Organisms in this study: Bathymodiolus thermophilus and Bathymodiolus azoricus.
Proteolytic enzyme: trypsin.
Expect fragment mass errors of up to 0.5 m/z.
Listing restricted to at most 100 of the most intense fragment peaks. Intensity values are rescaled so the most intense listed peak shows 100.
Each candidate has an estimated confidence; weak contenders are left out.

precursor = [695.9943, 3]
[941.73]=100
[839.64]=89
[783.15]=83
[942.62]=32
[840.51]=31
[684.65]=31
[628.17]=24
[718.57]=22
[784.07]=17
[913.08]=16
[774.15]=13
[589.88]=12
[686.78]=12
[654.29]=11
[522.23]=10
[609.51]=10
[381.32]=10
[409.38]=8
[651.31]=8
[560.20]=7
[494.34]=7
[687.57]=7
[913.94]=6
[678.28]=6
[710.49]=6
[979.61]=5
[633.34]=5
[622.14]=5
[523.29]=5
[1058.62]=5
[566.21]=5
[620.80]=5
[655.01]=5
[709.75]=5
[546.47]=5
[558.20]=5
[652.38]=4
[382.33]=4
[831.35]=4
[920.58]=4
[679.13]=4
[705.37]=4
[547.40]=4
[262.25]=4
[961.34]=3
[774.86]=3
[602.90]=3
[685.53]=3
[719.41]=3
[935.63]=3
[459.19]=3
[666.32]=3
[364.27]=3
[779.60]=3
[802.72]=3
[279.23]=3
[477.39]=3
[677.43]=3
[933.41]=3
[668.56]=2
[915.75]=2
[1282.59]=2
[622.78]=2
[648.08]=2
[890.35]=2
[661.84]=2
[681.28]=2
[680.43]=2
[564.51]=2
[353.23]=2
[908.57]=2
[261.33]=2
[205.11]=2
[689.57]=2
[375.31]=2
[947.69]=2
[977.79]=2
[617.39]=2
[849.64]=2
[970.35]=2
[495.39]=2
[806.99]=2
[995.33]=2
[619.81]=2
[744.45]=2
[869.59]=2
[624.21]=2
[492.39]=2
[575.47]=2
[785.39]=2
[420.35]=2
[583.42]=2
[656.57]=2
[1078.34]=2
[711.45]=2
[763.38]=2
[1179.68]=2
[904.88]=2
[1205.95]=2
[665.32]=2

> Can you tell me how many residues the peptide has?
It contains 18 residues.

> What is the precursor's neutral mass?
The value is 2084.961 Da, the product of (m/z − 1.00728) and 3.

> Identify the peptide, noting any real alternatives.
{"GFGFIEQESGDDVFVHFR": "99%"}

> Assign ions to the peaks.
y3 (459.19), y4 (558.20), y5 (705.37), y9^2 (546.47), y10^2 (589.88), y11^2 (654.29), y12^2 (718.57), y13^2 (783.15), y14^2 (839.64), y15^2 (913.08), y16^2 (941.73), y16^3 (628.17), b2 (205.11), b3 (262.25), b4 (409.38), b5 (522.23), b6 (651.31), b8 (908.57), b12 (1282.59), y13-18^2 (774.15), a4 or b7-18^2 (381.32)

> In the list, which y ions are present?
y3, y4, y5, y9, y10, y11, y12, y13, y14, y15 and y16.

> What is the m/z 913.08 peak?
m/z 913.08 is assigned as y15^2, that is, the last 15 residues (FIEQESGDDVFVHFR), charge 2+.